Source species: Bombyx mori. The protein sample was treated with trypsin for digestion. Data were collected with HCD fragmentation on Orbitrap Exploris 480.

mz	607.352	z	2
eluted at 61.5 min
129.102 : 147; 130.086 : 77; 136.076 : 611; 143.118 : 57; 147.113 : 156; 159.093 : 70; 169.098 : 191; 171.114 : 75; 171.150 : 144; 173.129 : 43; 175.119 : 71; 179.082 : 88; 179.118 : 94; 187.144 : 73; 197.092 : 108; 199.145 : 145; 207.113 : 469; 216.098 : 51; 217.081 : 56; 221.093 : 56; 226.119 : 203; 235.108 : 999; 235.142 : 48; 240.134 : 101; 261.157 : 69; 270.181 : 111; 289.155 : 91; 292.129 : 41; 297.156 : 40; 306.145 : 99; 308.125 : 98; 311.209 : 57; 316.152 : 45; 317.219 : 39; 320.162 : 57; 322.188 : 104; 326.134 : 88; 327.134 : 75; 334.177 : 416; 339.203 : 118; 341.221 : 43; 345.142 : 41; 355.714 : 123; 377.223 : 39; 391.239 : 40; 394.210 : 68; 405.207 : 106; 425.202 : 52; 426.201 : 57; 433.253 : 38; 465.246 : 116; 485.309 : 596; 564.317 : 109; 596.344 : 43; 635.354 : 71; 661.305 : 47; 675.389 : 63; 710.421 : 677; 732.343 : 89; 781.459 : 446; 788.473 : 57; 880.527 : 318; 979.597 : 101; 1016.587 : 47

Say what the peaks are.
  129.102 y1-H2O
  130.086 y1-NH3
  136.076 imm(Y)
  143.118 internal AV-CO
  147.113 y1
  169.098 internal AP
  171.114 internal AV
  171.150 internal VV-CO
  199.145 internal VV
  207.113 a2
  226.119 internal PQ
  235.108 b2
  240.134 internal PAA
  270.181 internal AVV
  297.156 internal APQ
  317.219 y3
  334.177 b3
  339.203 internal PAAV
  341.221 internal AVVA
  355.714 y7²⁺
  394.210 internal APQP
  465.246 internal PQPAA
  485.309 y5
  564.317 internal PQPAAV
  596.344 y6-NH3
  710.421 y7
  781.459 y8
  880.527 y9
  979.597 y10

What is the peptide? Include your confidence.
  YAVVAPQPAAVK: firm